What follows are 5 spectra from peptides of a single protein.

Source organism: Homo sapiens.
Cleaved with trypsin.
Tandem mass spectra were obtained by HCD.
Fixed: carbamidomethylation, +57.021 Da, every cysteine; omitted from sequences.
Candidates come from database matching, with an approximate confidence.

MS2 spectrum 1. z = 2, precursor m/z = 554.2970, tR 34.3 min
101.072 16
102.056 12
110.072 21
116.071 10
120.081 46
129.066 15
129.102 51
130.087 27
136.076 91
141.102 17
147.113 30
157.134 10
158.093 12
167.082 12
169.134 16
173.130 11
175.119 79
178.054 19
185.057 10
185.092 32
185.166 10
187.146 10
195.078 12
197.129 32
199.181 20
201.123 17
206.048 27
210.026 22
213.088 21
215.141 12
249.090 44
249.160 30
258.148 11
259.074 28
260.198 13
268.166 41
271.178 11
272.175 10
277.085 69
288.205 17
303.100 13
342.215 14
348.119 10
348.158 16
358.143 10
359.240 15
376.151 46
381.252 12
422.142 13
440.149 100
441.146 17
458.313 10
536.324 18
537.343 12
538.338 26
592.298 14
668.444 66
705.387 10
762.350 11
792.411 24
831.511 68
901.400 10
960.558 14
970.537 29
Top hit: M(ox)EYIPVAIR
Assignment confidence: very strong
Explained peaks: Imm-E = 102.06 | Imm-Y = 136.08 | y1-NH3 = 158.09 | internal PV-CO = 169.13 | y1 = 175.12 | internal PV = 197.13 | b2-CH4SO = 213.09 | a2 = 249.09 | b2-H2O = 259.07 | internal PVA = 268.17 | y2-NH3 = 271.18 | b2 = 277.09 | y2 = 288.21 | y3-NH3 = 342.22 | y3 = 359.24 | b3-CH4SO = 376.15 | internal IPVA = 381.25 | b3-H2O = 422.14 | b3 = 440.15 | y4 = 458.31 | y5-NH3 = 538.34 | y6 = 668.44 | y7 = 831.51 | y8 = 960.56

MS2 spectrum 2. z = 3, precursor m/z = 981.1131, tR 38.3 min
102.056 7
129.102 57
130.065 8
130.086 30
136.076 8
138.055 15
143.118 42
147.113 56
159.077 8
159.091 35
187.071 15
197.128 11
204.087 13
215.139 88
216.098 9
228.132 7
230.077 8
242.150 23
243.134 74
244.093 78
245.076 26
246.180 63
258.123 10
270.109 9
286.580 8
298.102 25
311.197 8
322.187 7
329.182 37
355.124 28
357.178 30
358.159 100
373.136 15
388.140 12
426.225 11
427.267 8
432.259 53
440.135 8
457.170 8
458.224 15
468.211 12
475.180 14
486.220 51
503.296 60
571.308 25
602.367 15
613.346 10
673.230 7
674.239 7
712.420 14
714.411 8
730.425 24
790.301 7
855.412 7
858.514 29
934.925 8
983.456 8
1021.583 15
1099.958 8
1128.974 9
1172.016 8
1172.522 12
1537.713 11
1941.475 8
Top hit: LEDAGISGTNDSEDEEEEYKQVAWVK
Assignment confidence: very strong
Explained peaks: Imm-E = 102.06 | y1-H2O = 129.10 | y1-NH3 = 130.09 | Imm-Y = 136.08 | y1 = 147.11 | internal GT = 159.08 | Imm-W = 159.09 | internal DA = 187.07 | a2 = 215.14 | internal TN = 216.10 | internal QV = 228.13 | internal ND = 230.08 | internal AGI = 242.15 | b2 = 243.13 | internal DAG = 244.09 | internal ED = 245.08 | y2 = 246.18 | internal AW = 258.12 | internal AGIS = 329.18 | internal DAGI = 357.18 | b3 = 358.16 | internal EDAG = 373.14 | internal KQVA = 427.27 | y3 = 432.26 | a5 = 458.22 | b5-H2O = 468.21 | b5 = 486.22 | y4 = 503.30 | y5 = 602.37 | y6 = 730.43 | y7 = 858.51 | y15^2 = 934.93 | y8 = 1021.58 | y20^2 = 1172.02 | y20^2+i = 1172.52

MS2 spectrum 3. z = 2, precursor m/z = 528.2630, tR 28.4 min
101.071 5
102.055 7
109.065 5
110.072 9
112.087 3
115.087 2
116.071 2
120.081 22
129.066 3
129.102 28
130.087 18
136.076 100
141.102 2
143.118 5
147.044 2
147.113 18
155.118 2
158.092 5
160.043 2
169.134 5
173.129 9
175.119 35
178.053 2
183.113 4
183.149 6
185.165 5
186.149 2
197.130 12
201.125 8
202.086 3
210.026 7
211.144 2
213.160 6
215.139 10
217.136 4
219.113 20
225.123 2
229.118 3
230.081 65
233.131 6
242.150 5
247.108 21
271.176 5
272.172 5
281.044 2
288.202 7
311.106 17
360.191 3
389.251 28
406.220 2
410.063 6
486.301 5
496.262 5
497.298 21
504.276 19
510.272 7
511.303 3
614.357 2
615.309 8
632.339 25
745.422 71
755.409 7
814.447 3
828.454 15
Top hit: YM(ox)LQDTLR
Assignment confidence: very strong
Explained peaks: Imm-Q = 101.07 | Imm-R-NH3 = 112.09 | Imm-Y = 136.08 | y1-NH3 = 158.09 | y1 = 175.12 | internal TL-H2O = 197.13 | internal TL = 215.14 | internal LQ = 242.15 | b2-CH4SO = 247.11 | y2-NH3 = 271.18 | y2 = 288.20 | b2 = 311.11 | b3-CH4SO = 360.19 | y3 = 389.25 | parent-CH4SO^2 = 496.26 | y4 = 504.28 | y5-NH3 = 615.31 | y5 = 632.34 | y6 = 745.42 | y7-CH4SO = 828.45

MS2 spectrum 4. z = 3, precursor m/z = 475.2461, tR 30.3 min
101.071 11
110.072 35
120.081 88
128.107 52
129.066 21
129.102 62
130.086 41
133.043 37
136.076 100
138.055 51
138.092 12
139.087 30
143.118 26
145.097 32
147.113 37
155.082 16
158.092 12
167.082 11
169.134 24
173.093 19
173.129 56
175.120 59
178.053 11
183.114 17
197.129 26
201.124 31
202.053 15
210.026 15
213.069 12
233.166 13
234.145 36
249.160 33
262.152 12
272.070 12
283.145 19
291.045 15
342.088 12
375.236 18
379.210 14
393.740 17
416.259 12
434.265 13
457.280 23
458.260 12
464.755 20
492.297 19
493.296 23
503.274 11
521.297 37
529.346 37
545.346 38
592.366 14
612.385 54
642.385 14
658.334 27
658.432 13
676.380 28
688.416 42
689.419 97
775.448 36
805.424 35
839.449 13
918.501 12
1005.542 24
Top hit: VTAM(ox)SLFHSSLSK
Assignment confidence: very strong
Explained peaks: Imm-H = 110.07 | Imm-F = 120.08 | y1-H2O = 129.10 | y1-NH3 = 130.09 | y1 = 147.11 | a2 = 173.13 | b2-H2O = 183.11 | b2 = 201.12 | y2 = 234.15 | y4 = 434.27 | y9^2 = 503.27 | y5 = 521.30 | y7 = 805.42 | b8-CH4SO = 839.45 | y8 = 918.50 | y9 = 1005.54

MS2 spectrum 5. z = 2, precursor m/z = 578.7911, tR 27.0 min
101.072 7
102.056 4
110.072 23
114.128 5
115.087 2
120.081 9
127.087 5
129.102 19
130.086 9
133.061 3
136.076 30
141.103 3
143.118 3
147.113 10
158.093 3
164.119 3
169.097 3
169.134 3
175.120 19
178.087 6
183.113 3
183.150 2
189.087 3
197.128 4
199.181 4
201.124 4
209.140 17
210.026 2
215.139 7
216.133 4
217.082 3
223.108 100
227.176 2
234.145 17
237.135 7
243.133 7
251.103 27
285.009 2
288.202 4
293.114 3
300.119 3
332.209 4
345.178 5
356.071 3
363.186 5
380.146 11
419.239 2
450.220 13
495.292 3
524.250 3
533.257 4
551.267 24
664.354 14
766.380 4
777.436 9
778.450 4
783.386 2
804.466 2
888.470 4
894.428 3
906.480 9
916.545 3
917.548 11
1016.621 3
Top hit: SYELITSESK
Assignment confidence: very strong
Explained peaks: Imm-E = 102.06 | y1-H2O = 129.10 | y1-NH3 = 130.09 | Imm-Y = 136.08 | y1 = 147.11 | internal TS = 189.09 | internal IT-H2O = 197.13 | internal LI-CO = 199.18 | internal IT = 215.14 | y2-H2O = 216.13 | internal SE = 217.08 | a2 = 223.11 | internal LI = 227.18 | y2 = 234.15 | internal EL = 243.13 | b2 = 251.10 | internal YE = 293.11 | y3-H2O = 345.18 | y3 = 363.19 | b3 = 380.15 | y4 = 450.22 | y5-H2O = 533.26 | y5 = 551.27 | y6 = 664.35 | y7 = 777.44 | y8-H2O = 888.47 | y8 = 906.48

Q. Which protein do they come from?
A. Dynein axonemal heavy chain 1 (DNAH1, Q9P2D7).